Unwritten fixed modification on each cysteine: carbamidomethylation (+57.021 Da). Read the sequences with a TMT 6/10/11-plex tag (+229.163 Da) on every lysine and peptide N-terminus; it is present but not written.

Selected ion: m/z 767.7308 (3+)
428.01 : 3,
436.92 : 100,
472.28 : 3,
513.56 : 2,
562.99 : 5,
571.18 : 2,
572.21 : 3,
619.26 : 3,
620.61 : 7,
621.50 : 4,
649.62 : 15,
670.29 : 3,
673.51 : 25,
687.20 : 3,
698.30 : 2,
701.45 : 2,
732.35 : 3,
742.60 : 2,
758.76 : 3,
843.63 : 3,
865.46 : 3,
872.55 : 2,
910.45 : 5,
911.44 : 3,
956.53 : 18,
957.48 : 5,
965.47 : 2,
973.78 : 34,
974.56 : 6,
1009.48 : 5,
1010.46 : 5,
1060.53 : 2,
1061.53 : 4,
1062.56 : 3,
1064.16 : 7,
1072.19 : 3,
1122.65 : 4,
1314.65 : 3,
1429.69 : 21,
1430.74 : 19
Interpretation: VNEGLVDGWDDPRFPTVR
Assignment confidence: very likely
Next best: nothing close
Elemental formula: C100[13C]4H158N27[15N]O31
Calculated monoisotopic mass: 2300.1752 Da
Intensity explained: 62%
Precursor neutral mass: 2300.171 Da
Peptide ends: one end was not made by the enzyme
Order not fixed by the main ion series: V1-E3, G4-L5, V6-D7, G8-D10, P12-R13, P15-V17
Peak identities: 472.28 -> y4; 619.26 -> y5; 872.55 -> y7; 436.92 -> y7 2+; 673.51 -> y11 2+; 865.46 -> y15 2+; 572.21 -> b3; 742.60 -> b5; 956.53 -> b7; 1314.65 -> b10; 1429.69 -> b11; 1064.16 -> b17 2+; 957.48 -> b7 isotope; 1430.74 -> b11 isotope

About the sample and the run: The specimen is from Rattus norvegicus. Sample conditions: strain: Han Wistar (RjHan:WI); time: 12 weeks on diet; diet: CDAA and CSAA animals mixed in one TMT plex. Digested with trypsin. Instrument and fragmentation method: Orbitrap Fusion Lumos, CID. Expect fragment mass errors of up to 0.5 m/z.